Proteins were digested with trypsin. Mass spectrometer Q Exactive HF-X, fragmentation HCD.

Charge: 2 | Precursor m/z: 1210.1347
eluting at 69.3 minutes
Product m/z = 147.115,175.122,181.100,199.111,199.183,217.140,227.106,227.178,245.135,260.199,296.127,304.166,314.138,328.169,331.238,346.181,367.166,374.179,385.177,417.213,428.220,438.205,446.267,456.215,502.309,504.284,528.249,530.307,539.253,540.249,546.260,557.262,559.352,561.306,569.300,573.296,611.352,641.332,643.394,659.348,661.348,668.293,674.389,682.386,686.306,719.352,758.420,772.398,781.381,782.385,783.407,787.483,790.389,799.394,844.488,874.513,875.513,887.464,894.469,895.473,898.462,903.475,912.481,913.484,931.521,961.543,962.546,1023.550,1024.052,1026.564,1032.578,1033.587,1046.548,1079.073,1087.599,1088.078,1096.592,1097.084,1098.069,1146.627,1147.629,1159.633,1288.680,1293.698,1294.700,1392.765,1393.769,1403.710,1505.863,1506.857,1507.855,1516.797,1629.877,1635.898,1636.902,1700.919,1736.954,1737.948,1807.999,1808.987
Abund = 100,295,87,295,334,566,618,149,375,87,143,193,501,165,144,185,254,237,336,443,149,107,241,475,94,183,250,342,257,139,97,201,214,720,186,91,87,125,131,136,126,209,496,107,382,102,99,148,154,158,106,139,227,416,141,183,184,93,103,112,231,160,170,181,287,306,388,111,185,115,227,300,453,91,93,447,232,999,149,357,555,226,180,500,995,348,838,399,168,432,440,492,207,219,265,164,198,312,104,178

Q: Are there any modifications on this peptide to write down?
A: None to report.

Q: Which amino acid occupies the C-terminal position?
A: K, that is, lysine.

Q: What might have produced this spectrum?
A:
1. MIEPTFAILDEIDSGLDIDALK, 0.99

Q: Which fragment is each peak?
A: y1 at 147.115; a2 at 217.140; b2 at 245.135; y2 at 260.199; y3 at 331.238; a3 at 346.181; b3 at 374.179; y4 at 446.267; internal-PTFAI at 530.307; y5 at 559.352; internal-PTFAIL at 643.394; b6 at 719.352; b7 at 790.389; y8 at 844.488; b8 at 903.475; y9 at 931.521; y19²⁺ at 1023.550; y19²⁺ isotope at 1024.052; y10 at 1046.548; y20-H2O²⁺ at 1079.073; y20²⁺ at 1088.078; y11 at 1159.633; y12 at 1288.680; y13 at 1403.710; y14 at 1516.797; y15 at 1629.877; y16 at 1700.919

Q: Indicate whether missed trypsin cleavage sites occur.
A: Zero.

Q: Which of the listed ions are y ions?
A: y1, y2, y3, y4, y5, y8, y9, y10, y11, y12, y13, y14, y15, y16, y19 and y20.